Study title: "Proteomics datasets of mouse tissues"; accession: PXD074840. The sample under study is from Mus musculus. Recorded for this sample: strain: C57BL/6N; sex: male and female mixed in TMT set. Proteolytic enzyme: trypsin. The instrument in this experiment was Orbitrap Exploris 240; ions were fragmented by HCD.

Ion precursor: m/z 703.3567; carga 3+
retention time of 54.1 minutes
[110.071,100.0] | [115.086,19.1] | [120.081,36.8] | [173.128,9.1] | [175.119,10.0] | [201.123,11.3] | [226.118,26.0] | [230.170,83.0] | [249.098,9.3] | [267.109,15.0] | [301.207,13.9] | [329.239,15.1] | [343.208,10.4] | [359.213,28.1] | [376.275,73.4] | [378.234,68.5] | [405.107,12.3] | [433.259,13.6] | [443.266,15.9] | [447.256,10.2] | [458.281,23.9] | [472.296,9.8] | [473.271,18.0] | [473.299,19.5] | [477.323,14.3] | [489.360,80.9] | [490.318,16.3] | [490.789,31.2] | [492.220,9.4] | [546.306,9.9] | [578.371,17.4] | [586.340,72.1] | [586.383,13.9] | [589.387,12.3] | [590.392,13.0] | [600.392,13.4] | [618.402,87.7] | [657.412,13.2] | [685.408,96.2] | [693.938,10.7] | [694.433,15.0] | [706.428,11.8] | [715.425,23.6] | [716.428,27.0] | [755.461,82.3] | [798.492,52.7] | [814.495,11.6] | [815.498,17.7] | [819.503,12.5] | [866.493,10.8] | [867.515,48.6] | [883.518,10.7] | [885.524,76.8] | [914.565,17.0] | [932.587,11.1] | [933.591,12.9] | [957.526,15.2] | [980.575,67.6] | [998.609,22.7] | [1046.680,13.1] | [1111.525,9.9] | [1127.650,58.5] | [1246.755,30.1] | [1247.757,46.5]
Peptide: DC[+57.0215]ELLLQEC[+57.0215]IQQTTK[+229.1629] (0.75)
Peak annotations: 376.275 = y1, 477.323 = y2, 578.371 = y3, 706.428 = y4, 405.107 = b3, 230.170 = tag ion